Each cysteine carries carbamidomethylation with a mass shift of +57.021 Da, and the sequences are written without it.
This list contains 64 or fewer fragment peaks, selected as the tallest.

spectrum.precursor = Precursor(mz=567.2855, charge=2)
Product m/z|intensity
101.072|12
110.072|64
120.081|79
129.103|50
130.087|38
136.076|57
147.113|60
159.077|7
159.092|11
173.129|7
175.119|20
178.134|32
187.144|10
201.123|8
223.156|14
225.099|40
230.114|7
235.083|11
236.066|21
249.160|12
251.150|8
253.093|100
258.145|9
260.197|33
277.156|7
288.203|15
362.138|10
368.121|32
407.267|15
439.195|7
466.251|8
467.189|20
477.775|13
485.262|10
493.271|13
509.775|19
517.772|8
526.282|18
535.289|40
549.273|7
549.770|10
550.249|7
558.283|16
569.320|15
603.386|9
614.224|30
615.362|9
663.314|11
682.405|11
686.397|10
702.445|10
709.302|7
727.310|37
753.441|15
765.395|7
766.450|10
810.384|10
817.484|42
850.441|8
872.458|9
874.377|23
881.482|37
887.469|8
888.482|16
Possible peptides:
#1 DHDVM(ox)LFLK: 99%
Modified residues: oxidation on M5
Calculated monoisotopic mass: 1132.5587 Da
Intensity explained: 65%
Cleavages seen: 8 of 8
Annotated peaks: H immonium (110.072); F immonium (120.081); y1-H2O (129.103); y1-NH3 (130.087); y1 (147.113); a2 (225.099); b2-H2O (235.083); b2 (253.093); y2 (260.197); internal DVM(ox) (362.138); b3 (368.121); y3 (407.267); a4 (439.195); b4 (467.189); y8-CH4SO++ (477.775); y8++ (509.775); prec-CH4SO++ (535.289); prec-H2O++ (558.283); y5-CH4SO (603.386); b5 (614.224); b6-CH4SO (663.314); b6-H2O (709.302); b6 (727.310); y6 (766.450); b7-CH4SO (810.384); y7-CH4SO (817.484); b7 (874.377); y7 (881.482)

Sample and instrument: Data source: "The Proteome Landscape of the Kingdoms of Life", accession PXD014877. The sample: organism: Gallus gallus; fraction: high-pH fraction 7. Proteins were cut into peptides with trypsin. Fragmentation: HCD; instrument: Q Exactive.